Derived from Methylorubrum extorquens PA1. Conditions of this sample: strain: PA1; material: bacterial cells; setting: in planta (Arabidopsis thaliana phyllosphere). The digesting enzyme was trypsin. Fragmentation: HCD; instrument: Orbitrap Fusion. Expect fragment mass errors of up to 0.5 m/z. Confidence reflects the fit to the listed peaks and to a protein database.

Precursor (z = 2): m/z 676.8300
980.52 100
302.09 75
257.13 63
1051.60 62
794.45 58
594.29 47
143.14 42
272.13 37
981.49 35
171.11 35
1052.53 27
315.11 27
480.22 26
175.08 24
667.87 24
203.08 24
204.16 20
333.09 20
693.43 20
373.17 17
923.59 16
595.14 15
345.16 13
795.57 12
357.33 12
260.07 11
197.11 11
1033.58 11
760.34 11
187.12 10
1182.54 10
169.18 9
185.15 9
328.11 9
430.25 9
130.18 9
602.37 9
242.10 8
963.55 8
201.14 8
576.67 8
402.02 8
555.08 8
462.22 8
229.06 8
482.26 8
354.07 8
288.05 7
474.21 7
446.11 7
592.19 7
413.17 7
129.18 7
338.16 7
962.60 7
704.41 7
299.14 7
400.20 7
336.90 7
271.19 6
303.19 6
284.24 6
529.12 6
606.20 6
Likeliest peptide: GLMAGETVNFEGK
Match probability: 0.99
Elemental formula: C58H93N15O20S | Calculated monoisotopic mass: 1351.6442 Da | Mass error: +0.9 ppm | Explained intensity: 67% | Bond coverage: 10 of 12 | Protein: Alkanesulfonate monooxygenase (ssuD, B7KX11) | Location: 147-159 | Species: Methylorubrum extorquens | Observed mass: 1351.645 Da | Order not fixed by the main ion series: G1-L2, G12-K13
Annotation: 129.18 y1-H2O | 130.18 y1-NH3 | 143.14 a2 | 171.11 b2 | 187.12 y2-NH3 | 204.16 y2 | 284.24 b3-H2O | 302.09 b3 | 315.11 y3-H2O | 333.09 y3 | 338.16 y6-H2O++ | 345.16 a4 | 373.17 b4 | 413.17 b5-NH3 | 430.25 b5 | 480.22 y4 | 594.29 y5 | 595.14 y5 iso1 | 667.87 precursor-H2O++ | 693.43 y6 | 794.45 y7 | 795.57 y7 iso1 | 923.59 y8 | 962.60 y9-H2O | 963.55 y9-NH3 | 980.52 y9 | 981.49 y9 iso1 | 1033.58 y10-H2O | 1051.60 y10 | 1052.53 y10 iso1 | 1182.54 y11